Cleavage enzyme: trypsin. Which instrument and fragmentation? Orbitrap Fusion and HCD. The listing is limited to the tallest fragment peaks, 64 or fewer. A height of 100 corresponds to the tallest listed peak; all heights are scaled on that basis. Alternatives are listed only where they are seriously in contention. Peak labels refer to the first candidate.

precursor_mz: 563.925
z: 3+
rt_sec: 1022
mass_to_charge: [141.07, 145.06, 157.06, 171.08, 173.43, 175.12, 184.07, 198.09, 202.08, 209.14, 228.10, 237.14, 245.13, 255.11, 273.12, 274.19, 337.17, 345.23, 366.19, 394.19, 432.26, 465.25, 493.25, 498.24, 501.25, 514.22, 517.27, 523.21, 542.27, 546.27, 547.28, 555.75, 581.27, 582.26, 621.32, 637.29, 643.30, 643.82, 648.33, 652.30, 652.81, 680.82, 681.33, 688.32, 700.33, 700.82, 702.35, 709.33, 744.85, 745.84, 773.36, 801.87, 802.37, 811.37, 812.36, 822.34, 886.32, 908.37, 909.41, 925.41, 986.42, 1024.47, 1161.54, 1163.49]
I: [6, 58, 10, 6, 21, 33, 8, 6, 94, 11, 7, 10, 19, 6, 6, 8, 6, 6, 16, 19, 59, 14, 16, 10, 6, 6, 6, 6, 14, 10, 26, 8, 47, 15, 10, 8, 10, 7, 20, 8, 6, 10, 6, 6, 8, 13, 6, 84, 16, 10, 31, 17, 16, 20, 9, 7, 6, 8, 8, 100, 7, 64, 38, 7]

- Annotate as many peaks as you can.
  141.07 → b2-H2O
175.12 → y1
198.09 → b3-H2O
273.12 → int SGAG
274.19 → y2
345.23 → y3
432.26 → y4
547.28 → y5
581.27 → y10²⁺
648.33 → y6
811.37 → y7
908.37 → y8-NH3
925.41 → y8
1024.47 → y9
1161.54 → y10

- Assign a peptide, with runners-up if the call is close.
  ASGAGGQHVNM[Dioxidation]TDSAVR
Probability: 0.85

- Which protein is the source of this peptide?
  Peptide chain release factor 2 (prfB, D5RCA2), residues 186 to 202.

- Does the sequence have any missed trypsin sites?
  None.

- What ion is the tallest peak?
  Assignment for m/z 925.41: y8, i.e. the last 8 residues (NMTDSAVR), charge 1+.

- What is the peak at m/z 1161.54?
  You are looking at y10 at m/z 1161.54, which corresponds to the last 10 residues (HVNMTDSAVR), charge 1+.